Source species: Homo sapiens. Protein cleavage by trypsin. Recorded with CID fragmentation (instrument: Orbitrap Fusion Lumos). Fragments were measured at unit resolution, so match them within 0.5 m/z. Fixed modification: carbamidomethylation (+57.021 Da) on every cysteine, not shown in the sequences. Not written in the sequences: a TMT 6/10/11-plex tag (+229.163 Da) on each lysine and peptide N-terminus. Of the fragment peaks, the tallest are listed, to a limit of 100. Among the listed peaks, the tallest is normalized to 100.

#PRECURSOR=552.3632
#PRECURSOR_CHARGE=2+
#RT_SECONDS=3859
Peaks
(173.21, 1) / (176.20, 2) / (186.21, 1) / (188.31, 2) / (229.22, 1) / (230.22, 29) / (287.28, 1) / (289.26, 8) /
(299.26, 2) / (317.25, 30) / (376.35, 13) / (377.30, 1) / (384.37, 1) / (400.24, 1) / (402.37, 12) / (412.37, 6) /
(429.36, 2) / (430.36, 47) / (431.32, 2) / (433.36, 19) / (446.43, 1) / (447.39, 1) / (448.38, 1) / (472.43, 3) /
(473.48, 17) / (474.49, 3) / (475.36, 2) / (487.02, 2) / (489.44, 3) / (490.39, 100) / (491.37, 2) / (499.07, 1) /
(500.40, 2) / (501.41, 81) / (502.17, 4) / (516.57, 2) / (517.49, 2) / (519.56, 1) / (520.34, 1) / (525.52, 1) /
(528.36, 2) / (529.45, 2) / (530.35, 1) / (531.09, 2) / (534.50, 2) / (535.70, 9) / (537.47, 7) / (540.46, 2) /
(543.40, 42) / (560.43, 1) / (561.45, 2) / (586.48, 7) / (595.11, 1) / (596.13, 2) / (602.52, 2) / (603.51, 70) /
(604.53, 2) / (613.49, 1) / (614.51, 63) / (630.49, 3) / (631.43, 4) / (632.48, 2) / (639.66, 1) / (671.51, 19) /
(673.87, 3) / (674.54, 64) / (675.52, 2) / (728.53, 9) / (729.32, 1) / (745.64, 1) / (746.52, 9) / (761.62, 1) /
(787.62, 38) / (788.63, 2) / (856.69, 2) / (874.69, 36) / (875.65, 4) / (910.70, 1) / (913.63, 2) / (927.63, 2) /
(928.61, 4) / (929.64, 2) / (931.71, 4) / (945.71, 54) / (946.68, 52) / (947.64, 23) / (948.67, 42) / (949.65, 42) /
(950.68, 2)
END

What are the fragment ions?
376.35 → y(1) +K
433.36 → y(2) +G
490.39 → y(3) +G
603.51 → y(4) +L
674.54 → y(5) +A
787.62 → y(6) +L
317.25 → b(1) +S
430.36 → b(2) +L
501.41 → b(3) +A
614.51 → b(4) +L
671.51 → b(5) +G
728.53 → b(6) +G
472.43 → y(3)-H2O
412.37 → b(2)-H2O
289.26 → a(1)
402.37 → a(2)
473.48 → a(3)
543.40 → precursor-H2O^2+
377.30 → y(1) M+1
431.32 → b(2) M+1
491.37 → y(3) M+1
604.53 → y(4) M+1
675.52 → y(5) M+1
788.63 → y(6) M+1

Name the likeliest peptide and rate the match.
SLALGGK (99%)

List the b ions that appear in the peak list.
b1, b2, b3, b4, b5 and b6.

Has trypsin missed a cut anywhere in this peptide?
Count: 0.

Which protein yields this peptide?
Pyrroline-5-carboxylate reductase 2 (PYCR2, Q96C36), residues 312 to 318.

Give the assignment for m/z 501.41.
At m/z 501.41: b(3), corresponding to the first 3 residues (SLA), charge 1+.